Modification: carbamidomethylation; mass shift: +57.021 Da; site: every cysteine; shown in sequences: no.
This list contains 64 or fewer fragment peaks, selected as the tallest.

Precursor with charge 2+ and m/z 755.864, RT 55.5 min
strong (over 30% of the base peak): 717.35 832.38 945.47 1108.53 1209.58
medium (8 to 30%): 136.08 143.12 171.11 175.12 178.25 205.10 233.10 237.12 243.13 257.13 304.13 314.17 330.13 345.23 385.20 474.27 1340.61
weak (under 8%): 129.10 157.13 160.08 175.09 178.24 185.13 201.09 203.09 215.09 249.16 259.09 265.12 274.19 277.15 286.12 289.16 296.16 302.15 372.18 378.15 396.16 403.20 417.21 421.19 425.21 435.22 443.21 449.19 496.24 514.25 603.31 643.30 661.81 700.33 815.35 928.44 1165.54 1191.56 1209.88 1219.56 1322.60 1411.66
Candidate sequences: {"VAMTYLDNEEAVR": "confident, 99%"}
PTMs: none
Molecular formula: C64H103N17O23S
Theoretical neutral mass: 1509.7133 Da
Cleavages seen: 12 of 12
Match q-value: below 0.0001
Neutral mass: 1509.713 Da
Order not fixed by the main ion series: none
Fragment assignments:
Y immonium	136.08
a(2)+	143.12
b(2)+	171.11
int. AM-CO	175.09
y(1)+	175.12
int. EA	201.09
int. AM	203.09
int. MT-CO	205.10
int. MT-H2O	215.09
int. MT	233.10
int. TY-CO	237.12
int. YL-CO	249.16
int. EE	259.09
int. TY	265.12
y(2)+	274.19
int. YL	277.15
int. AMT-H2O	286.12
b(3)+	302.15
int. AMT	304.13
int. EEA	330.13
y(3)+	345.23
int. MTY-H2O	378.15
int. MTY	396.16
b(4)+	403.20
y(4)+	474.27
y(5)+	603.31
y(11)-H2O++	661.81
y(6)-NH3+	700.33
y(6)+	717.35
y(7)-NH3+	815.35
y(7)+	832.38
y(8)-NH3+	928.44
y(8)+	945.47
y(9)+	1108.53
y(10)-H2O+	1191.56
y(10)+	1209.58
y(11)-H2O+	1322.60
y(11)+	1340.61
y(12)+	1411.66

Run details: Sample species: Moorella thermoacetica ATCC 39073. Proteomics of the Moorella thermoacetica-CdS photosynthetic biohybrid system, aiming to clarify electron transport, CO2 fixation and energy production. Recorded for this sample: strain: ATCC 39073. Protease used: trypsin. The instrument was Orbitrap Fusion Lumos, and the fragmentation method was HCD.